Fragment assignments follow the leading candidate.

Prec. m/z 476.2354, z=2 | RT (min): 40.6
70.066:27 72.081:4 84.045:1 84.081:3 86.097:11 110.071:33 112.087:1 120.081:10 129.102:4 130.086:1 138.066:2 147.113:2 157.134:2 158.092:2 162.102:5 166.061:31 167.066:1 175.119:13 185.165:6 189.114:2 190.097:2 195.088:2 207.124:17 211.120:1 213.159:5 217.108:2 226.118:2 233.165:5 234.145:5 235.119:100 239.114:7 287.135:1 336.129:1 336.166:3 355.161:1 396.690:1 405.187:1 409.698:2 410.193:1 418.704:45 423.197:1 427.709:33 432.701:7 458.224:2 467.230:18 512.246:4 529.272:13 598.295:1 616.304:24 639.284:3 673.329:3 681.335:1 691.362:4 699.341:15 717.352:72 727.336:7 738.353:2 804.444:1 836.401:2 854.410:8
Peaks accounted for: 175.119 = y1 +R | 529.272 = y4 +PQE | 616.304 = y5 +S | 717.352 = y6 +T | 854.410 = y7 +H | 427.709 = y7++ | 235.119 = b2 +PH | 336.166 = b3 +T | 423.197 = b4 +S | 158.092 = y1-NH3 | 287.135 = y2-NH3 | 512.246 = y4-NH3 | 598.295 = y5-H2O | 699.341 = y6-H2O | 836.401 = y7-H2O | 418.704 = y7-H2O++ | 217.108 = b2-H2O | 405.187 = b4-H2O | 207.124 = a2 | 467.230 = precursor-H2O++ | 211.120 = HT-CO internal | 226.118 = PQ internal | 239.114 = HT internal | 355.161 = PQE internal | 70.066 = imm. P | 84.045 = imm. E-H2O | 110.071 = imm. H | 112.087 = imm. R-NH3
Call: PHTSPQER (confident)
PTMs: none; Chemical formula: C39H62N14O14; Precursor mass error: -0.8 ppm; Matched intensity: 77%; Cleavages seen: 5 of 7; Order not shown by the fragments: P5-E7

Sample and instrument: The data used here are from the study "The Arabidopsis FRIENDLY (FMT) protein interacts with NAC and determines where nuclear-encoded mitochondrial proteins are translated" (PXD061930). Organism: Arabidopsis thaliana. Recorded for this sample: material: seedlings; time: 8 days growth, 6 h biotin labelling; medium: liquid medium; extract: streptavidin-purified biotinylated proteins, on-bead trypsin digest. Digestion protease: trypsin. Mass spectrometer: Q Exactive Plus.